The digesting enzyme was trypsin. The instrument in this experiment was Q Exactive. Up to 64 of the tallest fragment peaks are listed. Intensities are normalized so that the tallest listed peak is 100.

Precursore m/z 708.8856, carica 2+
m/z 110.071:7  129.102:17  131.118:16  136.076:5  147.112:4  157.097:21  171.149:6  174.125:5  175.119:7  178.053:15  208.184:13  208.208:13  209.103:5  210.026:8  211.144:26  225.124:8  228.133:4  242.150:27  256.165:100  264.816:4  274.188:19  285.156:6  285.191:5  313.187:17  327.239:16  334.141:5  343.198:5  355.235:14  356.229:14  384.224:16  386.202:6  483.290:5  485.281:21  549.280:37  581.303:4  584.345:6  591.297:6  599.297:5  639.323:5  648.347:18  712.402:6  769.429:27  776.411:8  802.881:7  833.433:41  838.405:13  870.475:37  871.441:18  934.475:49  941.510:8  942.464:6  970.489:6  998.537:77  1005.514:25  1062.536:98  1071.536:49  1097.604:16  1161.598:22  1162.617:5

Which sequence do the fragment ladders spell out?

The precursor ion at m/z 708.8856 carries charge 2+, so its neutral mass is 1415.757 Da.

y series, C-terminal end first, starting from the mass of water plus a proton (19.018):
y1 175.119: +156.101 = R
y? 549.280: +374.161 = an open gap
y? 648.347: +99.067 = V
y? 776.411: +128.064 = Q
y? 833.433: +57.022 = G
y? 934.475: +101.042 = T
y? 1005.514: +71.039 = A
y? 1062.536: +57.022 = G
y? 1161.598: +99.062 = V
MH+ minus the last y ion: 255.17 = tentatively R + V, order unknown

b ions: N-terminus first, starting mass one proton (1.007):
b? 157.097: +156.090 = tentatively R, or G + V, order unknown
b? 256.165: +99.068 = V
b? 355.235: +99.070 = V
b? 483.290: +128.055 = tentatively Q, or A + G, order unknown
b? 584.345: +101.055 = T
b? 769.429: +185.084 = tentatively A + N, or G + Q, order unknown

Putting the steps together: <156.090>VVGATGQV<374.161>R. This is not a full sequence.

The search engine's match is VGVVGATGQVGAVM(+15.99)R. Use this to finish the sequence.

- VG: calculated 156.090, observed 156.090
- GAVM(+15.99): calculated 374.162, observed 374.161
Peptide mass: 1415.755 Da (calculated).

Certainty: almost certain, 99%
Ions assigned:
  175.119 y1 +R
  549.280 y5
  648.347 y6 +V
  776.411 y7 +Q
  833.433 y8 +G
  934.475 y9 +T
  1005.514 y10 +A
  1062.536 y11 +G
  1161.598 y12 +V
  581.303 y12(2+)
  157.097 b2 +VG
  256.165 b3 +V
  355.235 b4 +V
  483.290 b6 +GA
  584.345 b7 +T
  769.429 b9 +GQ
  485.281 y5-CH4SO
  870.475 y9-CH4SO
  941.510 y10-CH4SO
  998.537 y11-CH4SO
  1097.604 y12-CH4SO
  129.102 a2
  327.239 a4
  228.133 int QV
  285.156 int GQV
  313.187 int GVVG
  386.202 int TGQV